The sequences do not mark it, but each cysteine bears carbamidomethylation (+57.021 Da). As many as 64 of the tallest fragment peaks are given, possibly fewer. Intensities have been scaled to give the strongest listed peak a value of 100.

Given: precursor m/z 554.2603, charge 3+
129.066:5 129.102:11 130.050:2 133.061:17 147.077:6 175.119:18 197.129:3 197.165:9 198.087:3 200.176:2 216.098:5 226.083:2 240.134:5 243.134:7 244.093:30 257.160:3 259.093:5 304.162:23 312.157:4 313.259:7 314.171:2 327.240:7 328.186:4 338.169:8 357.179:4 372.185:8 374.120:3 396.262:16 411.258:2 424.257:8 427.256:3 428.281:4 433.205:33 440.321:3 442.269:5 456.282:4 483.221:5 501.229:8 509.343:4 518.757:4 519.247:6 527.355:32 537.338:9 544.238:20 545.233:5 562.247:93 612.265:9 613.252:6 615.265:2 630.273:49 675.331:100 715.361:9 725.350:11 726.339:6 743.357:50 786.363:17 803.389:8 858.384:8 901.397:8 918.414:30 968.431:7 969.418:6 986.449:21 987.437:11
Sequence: KQDEEIN(deam)QIEEER [very strong]
Formula: C67H109N19O30 | Precursor error: +0.2 ppm | Explained intensity: 75% | Backbone bonds with an ion: 11 of 12 | Source protein: SH2 domain-containing protein 4A (SH2D4A, Q9H788) | Protein positions: 206-218 | Residues whose order the peaks leave open: K1-Q2
Ions assigned: y5+ 675.331; y4+ 562.247; b6+ 743.357; b5+ 630.273; y3+ 433.205; int QD 244.093; y7+ 918.414; y2+ 304.162; b8+ 986.449; y4-H2O+ 544.238; y1+ 175.119; y6-NH3+ 786.363; b6-H2O+ 725.350; a6+ 715.361; b5-H2O+ 612.265; y5++ 338.169; b7+ 858.384; b3+ 372.185; b4+ 501.229; y7-NH3+ 901.397; y6+ 803.389; b8-H2O+ 968.431; int EI 243.134; b5-NH3+ 613.252; b8-NH3+ 969.418; int QD-CO 216.098; b2-NH3+ 240.134; b4-H2O+ 483.221; int EE 259.093; int IN(deam)Q 357.179; int DEE 374.120; b2+ 257.160

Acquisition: The specimen is from Homo sapiens. Peptides were produced with trypsin as the protease. Peptides were fragmented with HCD.